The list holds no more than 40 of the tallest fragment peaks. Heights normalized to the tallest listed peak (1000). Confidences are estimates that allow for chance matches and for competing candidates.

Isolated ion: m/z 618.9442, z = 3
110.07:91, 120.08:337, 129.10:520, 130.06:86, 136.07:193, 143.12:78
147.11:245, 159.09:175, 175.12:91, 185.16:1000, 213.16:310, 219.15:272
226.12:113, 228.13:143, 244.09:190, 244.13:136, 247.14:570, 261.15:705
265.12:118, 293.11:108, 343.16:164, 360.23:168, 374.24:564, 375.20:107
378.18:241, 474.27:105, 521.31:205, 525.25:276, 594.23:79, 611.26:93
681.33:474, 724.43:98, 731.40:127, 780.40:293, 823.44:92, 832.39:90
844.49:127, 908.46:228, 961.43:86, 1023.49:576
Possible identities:
  (pyro)-QC(cam)KPNPWEDFAQSHK [90%]
Formula: C82H115N23O25S
Monoisotopic mass: 1853.8155 Da
Share of listed intensity explained: 18%
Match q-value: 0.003
Assignments:
110.07:91 = imm(H), 120.08:337 = imm(F), 129.10:520 = y_1-H2O, 130.06:86 = none, 136.07:193 = none, 143.12:78 = none
147.11:245 = y_1, 159.09:175 = imm(W), 175.12:91 = none, 185.16:1000 = none, 213.16:310 = none, 219.15:272 = none
226.12:113 = none, 228.13:143 = none, 244.09:190 = none, 244.13:136 = none, 247.14:570 = none, 261.15:705 = none
265.12:118 = none, 293.11:108 = none, 343.16:164 = none, 360.23:168 = none, 374.24:564 = none, 375.20:107 = none
378.18:241 = none, 474.27:105 = none, 521.31:205 = none, 525.25:276 = none, 594.23:79 = b_5-NH3, 611.26:93 = b_5
681.33:474 = none, 724.43:98 = none, 731.40:127 = none, 780.40:293 = none, 823.44:92 = none, 832.39:90 = y_7
844.49:127 = none, 908.46:228 = none, 961.43:86 = y_8, 1023.49:576 = none
Probable co-eluting peptide: VLDGAVGVFC(cam)AK [z=2] - b_2 213.16, y_3 378.18, y_4 525.25, y_6 681.33, y_9 908.46, y_10 1023.49

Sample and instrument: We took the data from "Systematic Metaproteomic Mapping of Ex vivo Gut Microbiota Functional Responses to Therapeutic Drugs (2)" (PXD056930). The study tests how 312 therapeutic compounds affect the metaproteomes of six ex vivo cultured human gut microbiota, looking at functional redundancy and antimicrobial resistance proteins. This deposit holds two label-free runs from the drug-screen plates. Sample details: organism: human gut metagenome; material: feces (ex vivo cultured gut microbiota). Digest: trypsin. The instrument was Orbitrap Exploris 480, and the fragmentation method was HCD.